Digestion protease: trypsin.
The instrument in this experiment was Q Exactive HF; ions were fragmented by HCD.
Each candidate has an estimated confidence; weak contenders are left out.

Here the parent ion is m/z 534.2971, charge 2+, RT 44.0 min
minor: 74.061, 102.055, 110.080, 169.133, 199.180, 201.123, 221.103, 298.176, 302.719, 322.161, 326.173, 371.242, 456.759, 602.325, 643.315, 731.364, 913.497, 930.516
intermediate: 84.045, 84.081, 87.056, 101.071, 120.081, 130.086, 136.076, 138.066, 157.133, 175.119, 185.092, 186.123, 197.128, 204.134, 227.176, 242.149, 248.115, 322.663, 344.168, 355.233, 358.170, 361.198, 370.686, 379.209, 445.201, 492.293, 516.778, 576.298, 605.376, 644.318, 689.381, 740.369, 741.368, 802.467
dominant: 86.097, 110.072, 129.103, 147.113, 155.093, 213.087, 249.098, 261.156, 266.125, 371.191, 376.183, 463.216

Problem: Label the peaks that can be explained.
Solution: 84.045 is Q-NH3 immonium, 84.081 is K-NH3 immonium, 86.097 is L/I immonium, 101.071 is Q immonium, 110.072 is H immonium, 129.103 is y(1)-H2O, 130.086 is y(1)-NH3, 147.113 is y(1), 186.123 is y(2)-H2O, 199.180 is internal LL-CO, 201.123 is internal LS, 204.134 is y(2), 227.176 is internal LL, 242.149 is internal QL, 248.115 is b(2)-H2O, 249.098 is b(2)-NH3, 261.156 is y(3), 266.125 is b(2), 355.233 is internal QLL, 358.170 is y(4)-H2O, 361.198 is b(3)-H2O, 376.183 is y(4), 379.209 is b(3), 445.201 is y(5)-H2O, 456.759 is y(9)-H2O++, 463.216 is y(5), 492.293 is b(4), 576.298 is y(6), 605.376 is b(5), 689.381 is y(7), 802.467 is y(8), 913.497 is y(9)-NH3

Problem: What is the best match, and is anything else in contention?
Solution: HQLLLSN[+0.9840]GGK
Certainty: near certain

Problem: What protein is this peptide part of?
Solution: Uncharacterized protein (CELE_W01F3.2, O62390, Caenorhabditis elegans), residues 227 to 236.